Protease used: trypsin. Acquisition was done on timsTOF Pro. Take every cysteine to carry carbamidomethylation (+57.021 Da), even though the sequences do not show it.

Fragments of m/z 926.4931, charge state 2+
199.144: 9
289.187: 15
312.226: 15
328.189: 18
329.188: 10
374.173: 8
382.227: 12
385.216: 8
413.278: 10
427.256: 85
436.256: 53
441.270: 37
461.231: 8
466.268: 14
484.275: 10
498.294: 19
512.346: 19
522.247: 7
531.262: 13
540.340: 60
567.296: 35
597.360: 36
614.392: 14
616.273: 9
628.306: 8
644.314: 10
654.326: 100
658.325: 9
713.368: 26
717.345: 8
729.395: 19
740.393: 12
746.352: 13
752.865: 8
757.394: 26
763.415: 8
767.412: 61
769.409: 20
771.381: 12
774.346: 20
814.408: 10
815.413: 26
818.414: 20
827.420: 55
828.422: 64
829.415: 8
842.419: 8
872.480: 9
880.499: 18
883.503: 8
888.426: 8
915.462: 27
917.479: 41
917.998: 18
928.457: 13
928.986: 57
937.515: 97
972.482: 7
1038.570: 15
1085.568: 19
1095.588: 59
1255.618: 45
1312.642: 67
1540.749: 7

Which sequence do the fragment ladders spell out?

The neutral mass is 1850.972 Da for the 2+ precursor at m/z 926.4931.

y ions, from the C-terminus, starting at water plus a proton (19.018):
y ion 289.187: +270.169 = a gap, not read here
y ion 436.256: +147.069 = F
y ion 567.296: +131.040 = M
y ion 654.326: +87.030 = S
y ion 767.412: +113.086 = L/I
y ion 880.499: +113.087 = L/I
y ion 937.515: +57.016 = G
y ion 1038.570: +101.055 = T
y ion 1095.588: +57.018 = G
y ion 1255.618: +160.030 = C(+57.02)
y ion 1312.642: +57.024 = G
y ion 1540.749: +228.107 = possibly D + L/I, or E + V, or M + P (order not shown)
Going from the last y ion to the whole peptide (MH+): 311.23 = a gap, not read here

Series: b; read from: N-terminus; start: a proton (1.007):
b2 199.144: +198.137 = a mass that would fit V + V
b3 312.226: +113.082 = L/I
b4 427.256: +115.030 = D
b5 540.340: +113.084 = L/I
b6 597.360: +57.020 = G
b7 757.394: +160.034 = C(+57.02)
b8 814.408: +57.014 = G
b9 915.462: +101.054 = T
b10 972.482: +57.020 = G
b11 1085.568: +113.086 = L/I

The steps fix [198.137]LDLGCGTGLLSMF[270.169], where a mass stands for residues that they leave open. Leu and Ile weigh the same, so both are written L.

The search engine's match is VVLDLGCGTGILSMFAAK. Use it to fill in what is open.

Gap 198.137 -> VV (198.137)
Gap 270.169 -> AAK (270.169)
Total: 1850.963 Da calculated, 1850.972 Da from the precursor.

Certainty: firm, 99%
Marked peaks: 289.187 (y3+), 436.256 (y4+), 567.296 (y5+), 654.326 (y6+), 767.412 (y7+), 880.499 (y8+), 937.515 (y9+), 1038.570 (y10+), 1095.588 (y11+), 1255.618 (y12+), 628.306 (y12++), 1312.642 (y13+), 713.368 (y14++), 1540.749 (y15+), 827.420 (y16++), 199.144 (b2+), 312.226 (b3+), 427.256 (b4+), 540.340 (b5+), 597.360 (b6+), 757.394 (b7+), 814.408 (b8+), 915.462 (b9+), 972.482 (b10+), 1085.568 (b11+), 818.414 (y16-H2O++), 512.346 (a5+), 729.395 (a7+), 917.479 (parent-H2O++), 328.189 (internal VLD), 441.270 (internal VLDL)